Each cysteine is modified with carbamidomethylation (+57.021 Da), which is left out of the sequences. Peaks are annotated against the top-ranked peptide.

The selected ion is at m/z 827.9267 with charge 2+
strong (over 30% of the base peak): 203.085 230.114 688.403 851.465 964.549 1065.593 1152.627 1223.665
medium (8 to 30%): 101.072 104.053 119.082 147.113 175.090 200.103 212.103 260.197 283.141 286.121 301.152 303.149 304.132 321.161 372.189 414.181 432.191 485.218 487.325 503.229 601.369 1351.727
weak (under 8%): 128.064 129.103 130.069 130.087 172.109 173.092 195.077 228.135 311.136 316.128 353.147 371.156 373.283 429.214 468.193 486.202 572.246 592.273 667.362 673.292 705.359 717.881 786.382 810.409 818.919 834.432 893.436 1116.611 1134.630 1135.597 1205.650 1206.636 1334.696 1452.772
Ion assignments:
147.113	y1 +K
260.197	y2 +I
373.283	y3 +I
487.325	y4 +N
601.369	y5 +N
688.403	y6 +S
851.465	y7 +Y
964.549	y8 +L
1065.593	y9 +T
1152.627	y10 +S
1223.665	y11 +A
1351.727	y12 +Q
1452.772	y13 +T
203.085	b2 +MA
304.132	b3 +T
432.191	b4 +Q
503.229	b5 +A
129.103	y1-H2O
130.087	y1-NH3
834.432	y7-NH3
1135.597	y10-NH3
1205.650	y11-H2O
1206.636	y11-NH3
1334.696	y12-NH3
667.362	y12-H2O++
717.881	y13-H2O++
286.121	b3-H2O
414.181	b4-H2O
485.218	b5-H2O
486.202	b5-NH3
572.246	b6-H2O
673.292	b7-H2O
786.382	b8-H2O
175.090	a2
818.919	parent-H2O++
172.109	internal-QA-CO
173.092	internal-AT
200.103	internal-QA
212.103	internal-TQ-H2O
228.135	internal-NI
230.114	internal-TQ
283.141	internal-ATQ-H2O
301.152	internal-ATQ
316.128	internal-SNN
372.189	internal-ATQA
101.072	immonium Q
104.053	immonium M
Peptide: MATQASTLYSNNIIK (prob. 99%)
Precursor error: -0.5 ppm; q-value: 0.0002; From protein: NAD(P) transhydrogenase, mitochondrial (NNT, A0A8V0YP51); Residues: 399-413; Taxon: Gallus gallus; Observed mass: 1653.839 Da; Order not fixed by the main ion series: M1-A2

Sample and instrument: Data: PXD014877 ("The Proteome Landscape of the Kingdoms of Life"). Sample details: organism: Gallus gallus; fraction: high-pH fraction 7. Proteins were proteolysed with trypsin. Recorded with HCD fragmentation (instrument: Q Exactive).